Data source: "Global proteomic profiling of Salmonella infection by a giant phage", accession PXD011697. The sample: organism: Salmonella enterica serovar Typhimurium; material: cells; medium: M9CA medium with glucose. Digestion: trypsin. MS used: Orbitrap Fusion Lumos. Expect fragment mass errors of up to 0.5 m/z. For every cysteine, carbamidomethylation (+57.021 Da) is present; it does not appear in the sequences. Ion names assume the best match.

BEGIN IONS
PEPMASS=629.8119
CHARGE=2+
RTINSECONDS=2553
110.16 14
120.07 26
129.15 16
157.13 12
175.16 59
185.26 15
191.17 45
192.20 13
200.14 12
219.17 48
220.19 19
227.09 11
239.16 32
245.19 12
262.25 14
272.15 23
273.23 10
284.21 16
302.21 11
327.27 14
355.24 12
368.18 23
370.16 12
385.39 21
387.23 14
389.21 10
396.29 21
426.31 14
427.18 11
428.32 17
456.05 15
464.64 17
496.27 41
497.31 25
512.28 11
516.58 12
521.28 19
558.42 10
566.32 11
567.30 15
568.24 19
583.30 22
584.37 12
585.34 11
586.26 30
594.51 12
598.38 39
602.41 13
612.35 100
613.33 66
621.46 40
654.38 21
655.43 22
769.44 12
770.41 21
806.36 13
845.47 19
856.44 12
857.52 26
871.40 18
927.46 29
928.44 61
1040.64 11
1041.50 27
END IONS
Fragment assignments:
- 175.16: y1
- 219.17: b2
- 191.17: a2
- 496.27: y4
- 927.46: y9
- 120.07: imm(F)
- 385.39: y7(2+)
- 654.38: y6
- 567.30: y5
- 262.25: y2
- 110.16: imm(H)
- 594.51: y11(2+)
- 245.19: y2-NH3
- 769.44: y7
- 157.13: y1-H2O
- 1040.64: y10
- 389.21: b4
ID: AFLGTDSAPHSR
Reliability: confident
Modifications: none; Formula: C54H83N17O18; Explained intensity: 29%; Residues whose order the peaks leave open: P9-H10